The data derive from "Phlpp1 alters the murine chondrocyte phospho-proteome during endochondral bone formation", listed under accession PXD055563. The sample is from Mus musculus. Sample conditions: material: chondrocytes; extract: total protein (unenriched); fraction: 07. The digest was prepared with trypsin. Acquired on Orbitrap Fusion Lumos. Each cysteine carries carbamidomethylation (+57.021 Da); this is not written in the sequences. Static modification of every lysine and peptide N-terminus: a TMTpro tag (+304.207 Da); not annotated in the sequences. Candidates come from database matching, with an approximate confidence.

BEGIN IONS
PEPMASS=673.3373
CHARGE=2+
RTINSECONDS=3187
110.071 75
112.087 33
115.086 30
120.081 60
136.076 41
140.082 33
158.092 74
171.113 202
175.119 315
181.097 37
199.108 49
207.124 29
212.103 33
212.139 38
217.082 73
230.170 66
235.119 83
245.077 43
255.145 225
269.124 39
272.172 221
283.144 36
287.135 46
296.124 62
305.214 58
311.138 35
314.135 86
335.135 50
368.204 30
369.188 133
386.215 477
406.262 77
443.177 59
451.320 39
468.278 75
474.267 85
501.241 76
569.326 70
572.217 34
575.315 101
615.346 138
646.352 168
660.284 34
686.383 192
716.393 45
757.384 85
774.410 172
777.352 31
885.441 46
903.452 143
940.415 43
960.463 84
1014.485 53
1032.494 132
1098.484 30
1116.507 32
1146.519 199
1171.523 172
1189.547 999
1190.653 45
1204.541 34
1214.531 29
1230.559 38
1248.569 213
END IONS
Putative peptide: TYFEDNPR (99%)
Calculated monoisotopic mass: 1344.6635 Da; Precursor error: -2.5 ppm; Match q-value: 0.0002; Protein match: Probable ATP-dependent RNA helicase DDX56 (Ddx56, Q9D0R4); Species: Mus musculus; Residues whose order the peaks leave open: none
Marked peaks: 112.09 = immonium R-17 | 120.08 = immonium F | 136.08 = immonium Y | 158.09 = y1-17 | 175.12 = y1 | 255.15 = y2-17 | 272.17 = y2 | 305.21 = tag ion | 368.20 = y3-18 | 369.19 = y3-17 | 386.22 = y3 | 406.26 = b1 | 501.24 = y4 | 569.33 = b2 | 716.39 = b3 | 777.35 = y6 | 940.42 = y7 | 960.46 = b5